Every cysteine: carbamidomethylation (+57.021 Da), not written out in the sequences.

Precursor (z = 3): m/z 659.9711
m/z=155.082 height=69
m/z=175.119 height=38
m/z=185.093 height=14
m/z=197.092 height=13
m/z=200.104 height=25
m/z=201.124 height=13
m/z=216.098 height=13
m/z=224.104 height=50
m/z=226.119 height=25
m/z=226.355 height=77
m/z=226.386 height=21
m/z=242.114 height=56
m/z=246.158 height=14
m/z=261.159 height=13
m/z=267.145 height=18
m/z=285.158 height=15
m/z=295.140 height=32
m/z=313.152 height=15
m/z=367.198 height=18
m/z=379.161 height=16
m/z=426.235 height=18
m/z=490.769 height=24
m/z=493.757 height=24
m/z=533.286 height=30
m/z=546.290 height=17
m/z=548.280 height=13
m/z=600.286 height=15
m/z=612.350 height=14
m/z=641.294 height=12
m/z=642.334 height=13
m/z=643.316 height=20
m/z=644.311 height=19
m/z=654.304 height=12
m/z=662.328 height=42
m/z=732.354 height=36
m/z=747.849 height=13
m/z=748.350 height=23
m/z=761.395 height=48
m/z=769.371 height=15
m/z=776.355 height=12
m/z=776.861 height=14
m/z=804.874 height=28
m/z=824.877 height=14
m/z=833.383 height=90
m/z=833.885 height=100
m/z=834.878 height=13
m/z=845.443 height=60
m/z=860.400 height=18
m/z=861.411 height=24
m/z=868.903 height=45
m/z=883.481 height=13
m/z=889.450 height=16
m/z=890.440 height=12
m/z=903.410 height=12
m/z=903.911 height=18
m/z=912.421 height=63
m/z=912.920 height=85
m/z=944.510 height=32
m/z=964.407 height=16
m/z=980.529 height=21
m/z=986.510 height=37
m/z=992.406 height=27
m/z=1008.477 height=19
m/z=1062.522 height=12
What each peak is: -
Proposed peptide: not identified
Observed mass: 1976.891 Da

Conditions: The origin of the sample is Homo sapiens. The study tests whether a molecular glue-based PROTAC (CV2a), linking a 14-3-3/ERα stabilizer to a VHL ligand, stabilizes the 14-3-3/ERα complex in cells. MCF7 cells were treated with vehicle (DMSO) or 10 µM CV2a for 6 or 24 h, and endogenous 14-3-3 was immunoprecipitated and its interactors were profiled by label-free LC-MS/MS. Digestion: trypsin. Acquisition: HCD on Orbitrap Exploris 480.